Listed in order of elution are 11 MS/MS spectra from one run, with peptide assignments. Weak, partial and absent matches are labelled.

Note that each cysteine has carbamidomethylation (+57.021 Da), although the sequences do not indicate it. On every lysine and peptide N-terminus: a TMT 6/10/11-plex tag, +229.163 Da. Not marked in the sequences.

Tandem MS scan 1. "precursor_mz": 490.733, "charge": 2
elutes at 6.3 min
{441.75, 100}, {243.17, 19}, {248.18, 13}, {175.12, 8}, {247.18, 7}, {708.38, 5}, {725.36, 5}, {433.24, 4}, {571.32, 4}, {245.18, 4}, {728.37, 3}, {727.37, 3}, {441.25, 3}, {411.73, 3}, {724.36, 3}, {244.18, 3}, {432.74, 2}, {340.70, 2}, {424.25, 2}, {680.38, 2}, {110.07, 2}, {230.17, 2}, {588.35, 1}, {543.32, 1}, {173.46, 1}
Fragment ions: no ion series assigned
Rank 1: no reliable match
Observed mass: 979.451 Da

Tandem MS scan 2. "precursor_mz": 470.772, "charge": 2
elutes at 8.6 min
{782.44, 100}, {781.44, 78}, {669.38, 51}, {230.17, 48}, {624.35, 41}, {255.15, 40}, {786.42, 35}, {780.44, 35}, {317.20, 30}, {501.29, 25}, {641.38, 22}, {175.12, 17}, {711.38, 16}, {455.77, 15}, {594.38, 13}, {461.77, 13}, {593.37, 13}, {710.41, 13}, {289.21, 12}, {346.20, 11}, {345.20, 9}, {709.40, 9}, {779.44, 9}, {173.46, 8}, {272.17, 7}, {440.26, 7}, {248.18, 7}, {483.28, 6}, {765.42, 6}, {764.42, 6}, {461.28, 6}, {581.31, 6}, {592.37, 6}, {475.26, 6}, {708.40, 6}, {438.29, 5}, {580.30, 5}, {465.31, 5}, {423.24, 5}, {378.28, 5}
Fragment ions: y1 +R (175.12), y2 +P (272.17), y4 +PA (440.26), y6 +PS (624.35), b1 +S (317.20), b3 +PS (501.29), b5 +PA (669.38), y2-NH3 (255.15), y4-NH3 (423.24), b3-H2O (483.28), a1 (289.21), a5 (641.38), prec-H2O++ (461.77), cleaved tag (230.17)
Rank 1: SPSPAPR (toss-up, 55%)
Observed mass: 939.529 Da

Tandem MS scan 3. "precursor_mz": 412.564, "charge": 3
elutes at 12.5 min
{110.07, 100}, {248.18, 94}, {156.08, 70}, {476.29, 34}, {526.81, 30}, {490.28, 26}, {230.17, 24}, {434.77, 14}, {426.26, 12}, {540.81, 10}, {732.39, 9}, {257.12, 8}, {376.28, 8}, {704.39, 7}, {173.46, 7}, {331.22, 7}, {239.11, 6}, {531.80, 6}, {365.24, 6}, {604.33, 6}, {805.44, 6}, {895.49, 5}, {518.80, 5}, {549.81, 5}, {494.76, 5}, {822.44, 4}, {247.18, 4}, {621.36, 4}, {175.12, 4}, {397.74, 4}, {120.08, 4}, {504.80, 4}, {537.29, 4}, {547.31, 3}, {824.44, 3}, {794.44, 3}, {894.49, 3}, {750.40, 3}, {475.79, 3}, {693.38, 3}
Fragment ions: no ion series assigned
Rank 1: unidentified
Observed mass: 1234.670 Da

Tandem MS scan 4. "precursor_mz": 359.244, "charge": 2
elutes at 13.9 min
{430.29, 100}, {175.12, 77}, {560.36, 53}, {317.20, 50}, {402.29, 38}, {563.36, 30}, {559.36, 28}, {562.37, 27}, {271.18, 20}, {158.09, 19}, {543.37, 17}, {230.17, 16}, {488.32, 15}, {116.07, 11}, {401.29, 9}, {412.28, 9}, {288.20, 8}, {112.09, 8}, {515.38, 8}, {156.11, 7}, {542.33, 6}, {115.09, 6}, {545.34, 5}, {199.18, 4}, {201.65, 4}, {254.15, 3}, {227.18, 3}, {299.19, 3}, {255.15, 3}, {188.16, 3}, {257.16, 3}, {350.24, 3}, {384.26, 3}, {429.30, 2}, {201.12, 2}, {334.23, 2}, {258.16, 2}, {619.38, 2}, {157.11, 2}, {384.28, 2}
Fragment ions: no ion series assigned
Rank 1: not identified
Observed mass: 716.473 Da

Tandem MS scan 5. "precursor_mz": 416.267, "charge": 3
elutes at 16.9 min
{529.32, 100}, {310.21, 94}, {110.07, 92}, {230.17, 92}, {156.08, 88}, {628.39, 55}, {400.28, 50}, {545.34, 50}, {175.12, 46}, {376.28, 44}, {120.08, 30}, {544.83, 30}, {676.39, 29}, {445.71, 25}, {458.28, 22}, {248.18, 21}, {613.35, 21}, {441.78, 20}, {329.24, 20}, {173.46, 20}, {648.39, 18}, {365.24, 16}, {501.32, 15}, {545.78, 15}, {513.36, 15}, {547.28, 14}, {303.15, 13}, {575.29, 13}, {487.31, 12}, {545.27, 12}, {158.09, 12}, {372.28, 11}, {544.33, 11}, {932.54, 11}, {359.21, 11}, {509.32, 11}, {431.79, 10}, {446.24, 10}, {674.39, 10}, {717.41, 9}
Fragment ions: y1 +R (175.12), y3++ +SK (310.21), b2 +GL (400.28), b3 +L (513.36), b4 +D (628.39), y1-NH3 (158.09), y4-NH3 (717.41), y4-NH3++ (359.21), a2 (372.28), cleaved tag (230.17)
Rank 1: GLLDSKR (toss-up, 50%)
Observed mass: 1245.779 Da

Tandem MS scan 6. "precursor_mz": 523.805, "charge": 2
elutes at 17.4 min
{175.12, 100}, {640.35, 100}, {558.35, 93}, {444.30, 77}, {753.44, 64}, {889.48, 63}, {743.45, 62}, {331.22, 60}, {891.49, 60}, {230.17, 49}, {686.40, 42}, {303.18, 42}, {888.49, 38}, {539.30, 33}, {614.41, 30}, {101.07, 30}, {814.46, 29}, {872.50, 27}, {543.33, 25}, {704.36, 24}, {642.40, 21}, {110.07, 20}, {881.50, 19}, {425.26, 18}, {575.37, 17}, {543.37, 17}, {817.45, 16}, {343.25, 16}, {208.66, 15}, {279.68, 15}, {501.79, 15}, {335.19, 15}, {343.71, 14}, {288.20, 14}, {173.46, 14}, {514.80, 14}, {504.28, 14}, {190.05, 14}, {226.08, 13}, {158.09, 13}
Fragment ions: y1 +R (175.12), y6 (704.36), b1 +L (343.25), b2 +T (444.30), b3 +V (543.37), b4 +A (614.41), b5 +E (743.45), b6 +E (872.50), y1-NH3 (158.09), prec-H2O++ (514.80), cleaved tag (230.17)
Rank 1: LTVAEER (toss-up, 55%); LAEVTER (long shot, 25%)
Observed mass: 1045.595 Da
Likely interfering peptide: TLNQQLTNHIR (3+), giving y2 (288.20), y3 (425.26), y4 (539.30), b3 (558.35), y5 (640.35), b4 (686.40), y6 (753.44), b5 (814.46), y7 (881.50)

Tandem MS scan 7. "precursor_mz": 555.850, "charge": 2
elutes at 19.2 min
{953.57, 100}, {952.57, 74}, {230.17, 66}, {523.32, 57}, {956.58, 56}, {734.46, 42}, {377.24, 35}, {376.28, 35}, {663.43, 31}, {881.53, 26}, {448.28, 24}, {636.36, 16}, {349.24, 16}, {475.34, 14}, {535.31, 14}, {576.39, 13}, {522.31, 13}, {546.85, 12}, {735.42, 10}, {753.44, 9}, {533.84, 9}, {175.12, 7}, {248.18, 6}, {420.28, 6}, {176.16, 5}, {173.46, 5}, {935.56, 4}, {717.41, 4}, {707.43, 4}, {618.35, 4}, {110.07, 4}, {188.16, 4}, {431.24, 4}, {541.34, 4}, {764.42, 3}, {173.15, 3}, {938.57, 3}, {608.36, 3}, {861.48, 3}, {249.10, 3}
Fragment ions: no ion series assigned
Rank 1: no confident match
Observed mass: 1109.685 Da

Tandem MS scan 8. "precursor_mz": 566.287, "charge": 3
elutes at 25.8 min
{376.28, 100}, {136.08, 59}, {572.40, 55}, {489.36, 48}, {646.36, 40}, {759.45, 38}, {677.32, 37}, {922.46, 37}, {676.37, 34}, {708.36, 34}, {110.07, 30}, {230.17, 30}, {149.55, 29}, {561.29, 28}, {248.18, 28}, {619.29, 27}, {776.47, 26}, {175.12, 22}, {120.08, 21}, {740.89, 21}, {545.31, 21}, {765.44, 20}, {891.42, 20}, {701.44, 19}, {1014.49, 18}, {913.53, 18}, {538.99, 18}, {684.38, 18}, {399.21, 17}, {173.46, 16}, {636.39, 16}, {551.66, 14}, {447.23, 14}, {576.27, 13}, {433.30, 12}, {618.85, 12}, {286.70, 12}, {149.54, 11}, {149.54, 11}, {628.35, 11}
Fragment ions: no ion series assigned
Rank 1: none found
Observed mass: 1695.839 Da

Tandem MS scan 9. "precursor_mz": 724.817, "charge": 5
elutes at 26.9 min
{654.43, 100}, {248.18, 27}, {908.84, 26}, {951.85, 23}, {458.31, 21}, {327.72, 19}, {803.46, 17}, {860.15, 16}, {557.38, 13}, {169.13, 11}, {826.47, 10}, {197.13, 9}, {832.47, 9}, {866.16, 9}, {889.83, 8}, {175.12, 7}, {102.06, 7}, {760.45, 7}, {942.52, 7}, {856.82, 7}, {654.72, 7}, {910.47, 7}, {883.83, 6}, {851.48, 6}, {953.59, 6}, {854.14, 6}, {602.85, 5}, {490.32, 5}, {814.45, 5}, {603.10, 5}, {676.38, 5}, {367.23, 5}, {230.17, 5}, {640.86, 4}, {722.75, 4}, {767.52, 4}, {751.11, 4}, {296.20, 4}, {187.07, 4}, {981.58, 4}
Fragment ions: no ion series assigned
Rank 1: unknown
Observed mass: 3619.049 Da

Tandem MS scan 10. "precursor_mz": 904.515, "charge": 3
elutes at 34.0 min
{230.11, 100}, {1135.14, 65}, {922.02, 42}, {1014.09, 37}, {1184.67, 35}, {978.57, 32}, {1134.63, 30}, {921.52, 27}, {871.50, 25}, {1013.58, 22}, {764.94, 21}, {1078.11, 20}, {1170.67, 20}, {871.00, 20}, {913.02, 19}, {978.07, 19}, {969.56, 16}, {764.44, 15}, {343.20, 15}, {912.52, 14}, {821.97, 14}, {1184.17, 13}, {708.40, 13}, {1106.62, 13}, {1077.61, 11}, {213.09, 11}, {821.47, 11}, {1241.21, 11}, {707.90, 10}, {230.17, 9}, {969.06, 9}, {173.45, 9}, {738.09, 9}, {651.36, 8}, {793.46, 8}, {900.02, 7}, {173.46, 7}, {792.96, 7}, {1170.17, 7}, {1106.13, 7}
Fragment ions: no ion series assigned
Rank 1: no reliable match
Observed mass: 2710.523 Da

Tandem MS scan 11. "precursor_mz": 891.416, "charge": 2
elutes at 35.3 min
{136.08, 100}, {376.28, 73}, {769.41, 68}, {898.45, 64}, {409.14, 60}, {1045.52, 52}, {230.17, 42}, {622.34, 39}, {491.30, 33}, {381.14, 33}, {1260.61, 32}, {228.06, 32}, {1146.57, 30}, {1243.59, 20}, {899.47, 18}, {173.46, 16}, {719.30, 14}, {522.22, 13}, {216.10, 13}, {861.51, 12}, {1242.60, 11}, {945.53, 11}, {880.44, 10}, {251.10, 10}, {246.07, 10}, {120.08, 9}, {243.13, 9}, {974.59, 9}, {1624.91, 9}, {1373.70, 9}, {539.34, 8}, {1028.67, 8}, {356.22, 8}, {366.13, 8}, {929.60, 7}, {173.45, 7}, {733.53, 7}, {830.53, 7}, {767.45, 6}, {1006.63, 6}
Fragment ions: no ion series assigned
Rank 1: no peptide assigned
Observed mass: 1780.817 Da

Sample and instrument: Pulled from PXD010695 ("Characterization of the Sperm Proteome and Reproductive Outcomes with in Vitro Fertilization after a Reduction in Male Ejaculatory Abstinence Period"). Taxonomy: Homo sapiens. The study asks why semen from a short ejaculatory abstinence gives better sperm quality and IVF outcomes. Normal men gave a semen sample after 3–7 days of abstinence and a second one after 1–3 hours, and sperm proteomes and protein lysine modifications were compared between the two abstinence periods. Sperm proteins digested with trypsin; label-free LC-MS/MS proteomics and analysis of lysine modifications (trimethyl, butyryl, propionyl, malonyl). Conditions of this sample: material: sperm from semen; clinical group: normal. Proteins were proteolysed with trypsin. The peptide ions were fragmented by HCD; the mass spectrometer was Orbitrap Fusion.